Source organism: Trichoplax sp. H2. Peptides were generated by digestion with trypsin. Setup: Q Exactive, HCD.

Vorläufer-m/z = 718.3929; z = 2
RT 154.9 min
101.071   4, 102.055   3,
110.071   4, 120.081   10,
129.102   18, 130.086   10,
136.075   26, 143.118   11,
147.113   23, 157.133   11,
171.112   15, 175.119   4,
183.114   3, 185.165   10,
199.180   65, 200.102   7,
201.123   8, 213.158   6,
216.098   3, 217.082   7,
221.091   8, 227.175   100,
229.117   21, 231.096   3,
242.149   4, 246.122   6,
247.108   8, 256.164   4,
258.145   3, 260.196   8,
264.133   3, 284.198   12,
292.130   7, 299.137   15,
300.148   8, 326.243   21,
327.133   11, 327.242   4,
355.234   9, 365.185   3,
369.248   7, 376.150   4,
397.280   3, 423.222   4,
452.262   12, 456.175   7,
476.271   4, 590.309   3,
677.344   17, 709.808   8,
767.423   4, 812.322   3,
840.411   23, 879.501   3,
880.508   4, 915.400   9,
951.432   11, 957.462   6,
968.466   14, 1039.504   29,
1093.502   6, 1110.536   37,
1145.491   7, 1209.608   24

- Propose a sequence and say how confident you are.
  ILVAAQYSNTDIK
Estimated confidence: 0.99

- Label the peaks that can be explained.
  y1 +K (147.113), y2 +I (260.196), y4 +TD (476.271), y5 +N (590.309), y6 +S (677.344), y7 +Y (840.411), y8 +Q (968.466), y9 +A (1039.504), y10 +A (1110.536), y11 +V (1209.608), b2 +IL (227.175), b3 +V (326.243), b4 +A (397.280), y1-18 (129.102), y1-17 (130.086), y8-17 (951.432), a2 (199.180), internal VA-28 (143.118), internal VA (171.112), internal LV-28 (185.165), internal AQ (200.102), internal DI-28 (201.123), internal LV (213.158), internal NT (216.098), internal TD (217.082), internal DI (229.117), internal VAA (242.149), internal QY-28 (264.133), internal LVA (284.198), internal QY (292.130), internal LVAA (355.234), immonium Q (101.071), immonium Y (136.075)

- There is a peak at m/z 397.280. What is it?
  m/z 397.280 corresponds to b4, i.e. the first 4 residues (ILVA), charge 1+.

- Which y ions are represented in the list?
  y1, y2, y4, y5, y6, y7, y8, y9, y10 and y11.

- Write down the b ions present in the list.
  b2, b3 and b4.